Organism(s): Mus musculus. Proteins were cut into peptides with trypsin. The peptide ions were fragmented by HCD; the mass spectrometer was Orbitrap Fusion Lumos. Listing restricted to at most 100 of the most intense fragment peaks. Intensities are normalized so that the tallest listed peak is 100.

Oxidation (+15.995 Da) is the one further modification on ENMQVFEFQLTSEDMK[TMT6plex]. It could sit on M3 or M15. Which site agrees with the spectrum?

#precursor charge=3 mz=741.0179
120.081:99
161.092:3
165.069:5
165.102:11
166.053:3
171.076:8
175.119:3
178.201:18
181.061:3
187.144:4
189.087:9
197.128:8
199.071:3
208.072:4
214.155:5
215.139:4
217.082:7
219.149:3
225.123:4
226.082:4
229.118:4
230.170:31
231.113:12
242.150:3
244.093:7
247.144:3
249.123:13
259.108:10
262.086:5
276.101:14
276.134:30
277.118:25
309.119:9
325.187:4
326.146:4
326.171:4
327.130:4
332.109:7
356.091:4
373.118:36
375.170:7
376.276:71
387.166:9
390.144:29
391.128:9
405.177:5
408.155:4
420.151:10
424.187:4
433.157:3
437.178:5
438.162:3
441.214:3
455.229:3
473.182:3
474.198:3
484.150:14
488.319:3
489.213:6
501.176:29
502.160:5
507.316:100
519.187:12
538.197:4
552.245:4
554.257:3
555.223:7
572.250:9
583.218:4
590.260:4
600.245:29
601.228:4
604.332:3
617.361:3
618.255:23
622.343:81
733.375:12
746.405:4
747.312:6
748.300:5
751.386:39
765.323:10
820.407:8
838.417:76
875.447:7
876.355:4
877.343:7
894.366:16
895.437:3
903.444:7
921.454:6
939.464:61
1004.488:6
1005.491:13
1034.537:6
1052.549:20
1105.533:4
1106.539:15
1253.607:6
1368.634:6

The modification must be on M3, not on M15, to fit y2+ at 507.316, y3+ at 622.343 and y5+ at 838.417. The modification is placed on M3, which gives ENM[Oxidation]QVFEFQLTSEDMK[TMT6plex].

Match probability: 99%
Peaks accounted for: 376.28 = y1+, 507.32 = y2+, 622.34 = y3+, 751.39 = y4+, 838.42 = y5+, 939.46 = y6+, 1052.55 = y7+, 244.09 = b2+, 391.13 = b3+, 519.19 = b4+, 618.26 = b5+, 765.32 = b6+, 894.37 = b7+, 604.33 = y3-H2O+, 733.38 = y4-H2O+, 820.41 = y5-H2O+, 921.45 = y6-H2O+, 1034.54 = y7-H2O+, 226.08 = b2-H2O+, 327.13 = b3-CH4SO+, 373.12 = b3-H2O+, 501.18 = b4-H2O+, 502.16 = b4-NH3+, 554.26 = b5-CH4SO+, 600.25 = b5-H2O+, 601.23 = b5-NH3+, 747.31 = b6-H2O+, 748.30 = b6-NH3+, 876.36 = b7-H2O+, 877.34 = b7-NH3+, 590.26 = a5+, 161.09 = TS-CO internal, 171.08 = TS-H2O internal, 187.14 = LT-CO internal, 189.09 = TS internal, 197.13 = LT-H2O internal, 199.07 = SE-H2O internal, 214.16 = QL-CO internal, 215.14 = LT internal, 217.08 = SE internal, 219.15 = VF-CO internal, 242.15 = QL internal, 247.14 = VF internal, 249.12 = FE-CO internal, 259.11 = FE-H2O internal, 262.09 = NM[Oxidation] internal, 276.10 = M[Oxidation]Q internal, 276.13 = FQ internal, 277.12 = FE internal, 332.11 = SED internal, 375.17 = M[Oxidation]QV internal, 387.17 = EFQ-H2O internal, 390.14 = NM[Oxidation]Q internal, 405.18 = EFQ internal, 424.19 = FEF internal, 433.16 = TSED internal, 489.21 = NM[Oxidation]QV internal, 552.25 = FEFQ internal, 120.08 = imm. F, 230.17 = cleaved tag